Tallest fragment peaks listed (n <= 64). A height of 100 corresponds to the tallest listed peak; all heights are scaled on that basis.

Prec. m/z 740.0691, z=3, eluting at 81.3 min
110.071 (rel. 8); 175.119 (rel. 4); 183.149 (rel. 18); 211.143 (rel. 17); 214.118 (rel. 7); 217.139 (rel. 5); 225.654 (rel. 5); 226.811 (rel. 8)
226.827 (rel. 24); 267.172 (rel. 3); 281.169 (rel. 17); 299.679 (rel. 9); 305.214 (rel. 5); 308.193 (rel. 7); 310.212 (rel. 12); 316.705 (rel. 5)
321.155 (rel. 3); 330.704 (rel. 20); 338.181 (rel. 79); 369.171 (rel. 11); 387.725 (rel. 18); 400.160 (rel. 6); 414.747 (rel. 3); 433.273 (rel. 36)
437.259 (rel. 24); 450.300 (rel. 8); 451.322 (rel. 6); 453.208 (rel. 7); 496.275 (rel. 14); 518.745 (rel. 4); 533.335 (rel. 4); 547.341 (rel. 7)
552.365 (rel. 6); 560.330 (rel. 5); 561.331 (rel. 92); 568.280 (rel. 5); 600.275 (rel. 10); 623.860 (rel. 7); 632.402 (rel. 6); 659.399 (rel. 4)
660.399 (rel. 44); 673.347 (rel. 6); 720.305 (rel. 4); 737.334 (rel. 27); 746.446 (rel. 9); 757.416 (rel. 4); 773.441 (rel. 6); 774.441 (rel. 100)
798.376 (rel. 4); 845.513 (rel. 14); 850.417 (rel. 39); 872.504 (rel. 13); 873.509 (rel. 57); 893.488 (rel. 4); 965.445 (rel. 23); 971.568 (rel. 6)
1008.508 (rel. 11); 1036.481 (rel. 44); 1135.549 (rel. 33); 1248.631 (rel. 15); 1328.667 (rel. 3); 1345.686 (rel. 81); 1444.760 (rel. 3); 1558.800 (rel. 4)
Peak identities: 110.071: immonium H | 175.119: y1+ | 183.149: int PL-CO | 211.143: int PL | 214.118: int VN | 305.214: tag ion | 310.212: int VPL | 321.155: y2-NH3+ | 338.181: y2+ | 369.171: y5++ | 400.160: int HFD | 433.273: b1+ | 453.208: y3+ | 496.275: int PLVAD | 518.745: y8++ | 533.335: a2+ | 561.331: b2+ | 568.280: y9++ | 600.275: y4+ | 632.402: a3+ | 660.399: b3+ | 673.347: y11++ | 720.305: y5-NH3+ | 737.334: y5+ | 746.446: a4+ | 757.416: b4-NH3+ | 774.441: b4+ | 845.513: a5+ | 850.417: y6+ | 873.509: b5+ | 965.445: y7+ | 1036.481: y8+ | 1135.549: y9+ | 1248.631: y10+ | 1328.667: y11-NH3+ | 1345.686: y11+ | 1444.760: y12+ | 1558.800: y13+
Peptide call: [+304.2071]-QQVNVPLVADIHFDYR - 99%
Mods: a TMTpro tag on the N-terminus; Error: -0.6 ppm; Explained intensity: 79%; Backbone bonds with an ion: 15 of 15; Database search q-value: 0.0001; Neutral mass: 2217.185 Da; Residues whose order the peaks leave open: none

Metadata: The protease here was trypsin. For these measurements the instrument was Orbitrap Fusion Lumos.